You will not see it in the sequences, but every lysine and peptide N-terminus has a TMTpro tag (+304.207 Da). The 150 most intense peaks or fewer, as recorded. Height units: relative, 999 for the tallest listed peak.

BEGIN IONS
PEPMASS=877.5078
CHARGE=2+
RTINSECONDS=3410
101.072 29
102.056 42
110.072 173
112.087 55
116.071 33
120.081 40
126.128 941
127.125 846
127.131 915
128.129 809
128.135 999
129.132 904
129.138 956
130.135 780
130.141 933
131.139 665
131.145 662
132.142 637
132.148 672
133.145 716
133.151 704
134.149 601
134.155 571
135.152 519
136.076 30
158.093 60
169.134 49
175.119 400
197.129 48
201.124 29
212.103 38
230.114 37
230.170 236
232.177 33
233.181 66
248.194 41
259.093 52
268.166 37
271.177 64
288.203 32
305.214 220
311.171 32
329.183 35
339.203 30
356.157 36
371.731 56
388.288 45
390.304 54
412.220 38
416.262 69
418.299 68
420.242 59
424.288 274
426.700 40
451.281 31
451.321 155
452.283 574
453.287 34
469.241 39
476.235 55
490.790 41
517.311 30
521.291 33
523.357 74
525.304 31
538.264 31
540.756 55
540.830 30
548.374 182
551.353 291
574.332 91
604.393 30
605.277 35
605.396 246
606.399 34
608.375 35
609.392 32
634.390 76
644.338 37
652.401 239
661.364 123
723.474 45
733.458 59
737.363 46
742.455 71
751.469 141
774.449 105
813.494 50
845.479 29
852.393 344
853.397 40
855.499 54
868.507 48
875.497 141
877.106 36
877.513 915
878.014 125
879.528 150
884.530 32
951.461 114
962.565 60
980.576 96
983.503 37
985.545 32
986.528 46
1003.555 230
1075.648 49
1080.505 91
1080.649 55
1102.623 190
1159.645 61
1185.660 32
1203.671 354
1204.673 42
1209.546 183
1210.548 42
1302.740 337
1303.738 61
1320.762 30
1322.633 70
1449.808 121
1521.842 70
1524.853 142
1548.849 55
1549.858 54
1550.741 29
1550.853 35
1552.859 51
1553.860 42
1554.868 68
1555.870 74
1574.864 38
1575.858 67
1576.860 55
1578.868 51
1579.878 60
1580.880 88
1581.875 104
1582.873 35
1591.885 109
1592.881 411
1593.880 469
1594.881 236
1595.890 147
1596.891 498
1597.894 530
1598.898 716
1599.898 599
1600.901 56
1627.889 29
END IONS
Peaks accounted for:
128.14: reporter
129.14: reporter
126.13: reporter
130.14: reporter
877.51: prec++
127.13: reporter
129.13: reporter
127.13: reporter
128.13: reporter
130.14: reporter
133.15: reporter
133.15: reporter
132.15: reporter
131.14: reporter
131.15: reporter
132.14: reporter
134.15: reporter
452.28: b1
134.16: reporter
135.15: reporter
175.12: y1
1203.67: y12
1302.74: y13
551.35: b2
424.29: a1
652.40: b3
1003.56: y10
305.21: intact tag
1102.62: y11
879.53: b5
751.47: b4
875.50: y9
878.01: prec++ isotope
661.36: y7
774.45: y8
980.58: b6
574.33: y6
634.39: b3-H2O
523.36: a2
416.26: y4
271.18: y2-NH3
1303.74: y13 isotope
158.09: y1-NH3
962.57: b6-H2O
733.46: b4-H2O
112.09: immonium R-NH3
1075.65: b7-H2O
868.51: prec-H2O++
986.53: y10-NH3
723.47: a4
1204.67: y12 isotope
120.08: immonium F
212.10: int. QT-H2O
644.34: y7-NH3
230.11: int. QT
329.18: int. TVQ
453.29: b1 isotope
1185.66: y12-H2O
985.55: y10-H2O
288.20: y2
311.17: int. TVQ-H2O
517.31: y5
1320.76: b10-H2O
201.12: int. VT
101.07: immonium Q
Putative peptide: FVTVQTISGTGALR
ID confidence: highly likely, 90%
Other contenders: -
Modified residues: only the fixed ones
Molecular formula: C72[13C]7H133N19[15N]2O23
Precursor mass error: -2.8 ppm
Matched intensity: 70%
Bonds covered: 12 of 13
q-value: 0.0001
Neutral mass: 1753.001 Da
Stretches of unproven order: G11-A12

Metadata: The sample under study is from Mus musculus. Conditions of this sample: run type: fraction series; material: liver; fraction: 15. Proteolysis was carried out with trypsin. Setup: Orbitrap Exploris 480, HCD.